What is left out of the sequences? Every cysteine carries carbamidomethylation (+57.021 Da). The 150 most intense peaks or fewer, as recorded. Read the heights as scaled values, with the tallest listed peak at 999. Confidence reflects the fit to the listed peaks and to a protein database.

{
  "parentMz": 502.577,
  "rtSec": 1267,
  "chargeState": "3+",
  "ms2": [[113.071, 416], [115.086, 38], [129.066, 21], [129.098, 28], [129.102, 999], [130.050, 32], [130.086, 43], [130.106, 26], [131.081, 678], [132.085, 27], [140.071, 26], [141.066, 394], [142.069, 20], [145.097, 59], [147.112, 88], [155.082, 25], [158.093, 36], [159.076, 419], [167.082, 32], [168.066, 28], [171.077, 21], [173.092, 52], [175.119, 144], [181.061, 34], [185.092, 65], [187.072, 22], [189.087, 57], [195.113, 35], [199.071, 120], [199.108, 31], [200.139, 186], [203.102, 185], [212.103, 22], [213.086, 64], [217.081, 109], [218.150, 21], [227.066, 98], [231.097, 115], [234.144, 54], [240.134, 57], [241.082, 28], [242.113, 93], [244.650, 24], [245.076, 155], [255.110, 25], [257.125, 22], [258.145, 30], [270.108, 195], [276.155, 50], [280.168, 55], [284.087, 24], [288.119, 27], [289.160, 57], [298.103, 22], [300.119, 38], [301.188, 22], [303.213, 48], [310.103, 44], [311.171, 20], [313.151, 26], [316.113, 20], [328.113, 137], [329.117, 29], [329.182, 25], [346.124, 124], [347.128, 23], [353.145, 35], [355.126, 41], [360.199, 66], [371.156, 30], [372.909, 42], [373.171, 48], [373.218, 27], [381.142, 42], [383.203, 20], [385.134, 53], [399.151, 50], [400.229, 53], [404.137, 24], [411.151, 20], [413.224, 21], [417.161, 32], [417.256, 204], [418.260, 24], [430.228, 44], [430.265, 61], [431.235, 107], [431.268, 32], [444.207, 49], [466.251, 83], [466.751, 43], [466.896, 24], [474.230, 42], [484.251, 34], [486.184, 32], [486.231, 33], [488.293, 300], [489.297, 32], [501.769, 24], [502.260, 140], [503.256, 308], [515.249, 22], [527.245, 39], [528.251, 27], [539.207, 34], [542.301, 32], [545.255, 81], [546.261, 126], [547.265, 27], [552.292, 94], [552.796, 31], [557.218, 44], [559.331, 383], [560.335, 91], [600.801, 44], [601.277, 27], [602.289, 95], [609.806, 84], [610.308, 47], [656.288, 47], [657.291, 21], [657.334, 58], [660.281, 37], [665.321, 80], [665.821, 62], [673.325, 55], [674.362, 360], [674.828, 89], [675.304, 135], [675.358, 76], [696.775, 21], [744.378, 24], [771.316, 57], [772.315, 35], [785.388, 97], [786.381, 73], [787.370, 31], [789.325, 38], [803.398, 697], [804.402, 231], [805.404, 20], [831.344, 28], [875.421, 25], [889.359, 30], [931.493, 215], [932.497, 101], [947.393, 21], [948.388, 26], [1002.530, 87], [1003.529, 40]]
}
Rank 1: GTEDTAKEDAANRK
Posterior probability: 99%
Mods: none
Chemical formula: C59H100N20O26
Calculated monoisotopic mass: 1504.7118 Da
Matched intensity: 69%
Source protein: Gelsolin (GSN, P06396)
Stretches of unproven order: G1-T2
Peak annotations: y1-H2O+ 129.102 | y7+ 803.398 | a2+ 131.081 | b2+ 159.076 | b2-H2O+ 141.066 | y5+ 559.331 | y6+ 674.362 | y4+ 488.293 | y7+ 13C 804.402 | y8+ 931.493 | y3+ 417.256 | b3-H2O+ 270.108 | AK internal 200.139 | TE-CO internal 203.102 | ED internal 245.076 | TED-H2O internal 328.113 | TED internal 346.124 | DT-H2O internal 199.071 | TE internal 231.097 | DT internal 217.081 | y8+ 13C 932.497 | ED-H2O internal 227.066 | y7-H2O+ 785.388 | y10++ 552.292 | y5+ 13C 560.335 | y1+ 147.112 | y9+ 1002.530 | y11++ 609.806 | y8++ 466.251 | y12-H2O++ 665.321 | TE-H2O internal 213.086 | y12-H2O++ 13C 665.821 | TA-CO internal 145.097 | y6-NH3+ 657.334 | DT-CO internal 189.087 | KE-H2O internal 240.134 | y5++ 280.168 | y3-NH3+ 400.229 | b4-H2O+ 385.134 | TA internal 173.092 | AKED internal 444.207 | KED internal 373.171 | y2+ 303.213 | y11++ 13C 610.308 | TAKE internal 430.228 | y11-H2O++ 600.801 | b6-H2O+ 557.218 | y1-NH3+ 130.086 | y8++ 13C 466.751 | y9+ 13C 1003.529 | b5-H2O+ 486.184 | y4+ 13C 489.297 | EDTA internal 417.161 | y5-NH3+ 542.301 | y10++ 13C 552.796 | KE internal 258.145 | TED-H2O internal 13C 329.117 | b3+ 288.119 | a2+ 13C 132.085 | y1-H2O+ 13C 130.106 | TA-H2O internal 155.082 | AKE internal 329.182 | y3+ 13C 418.260 | y4++ 244.650 | TED internal 13C 347.128 | TAK internal 301.188 | EDA-H2O internal 298.103 | AAN internal 257.125 | DA internal 187.072 | b9+ 947.393 | AANR internal 413.224 | EDA internal 316.113 | y7+ 13C2 805.404 | b2-H2O+ 13C 142.069 | AKE-H2O internal 311.171

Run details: This one is from Homo sapiens. Recorded for this sample: clinical group: histologically normal; time: adult; material: rectum; extract: basic reversed-phase peptide fractionation; method: basic reversed-phase fractionation, LTQ Orbitrap Elite; fraction: 07. Note that fragmentation was by HCD.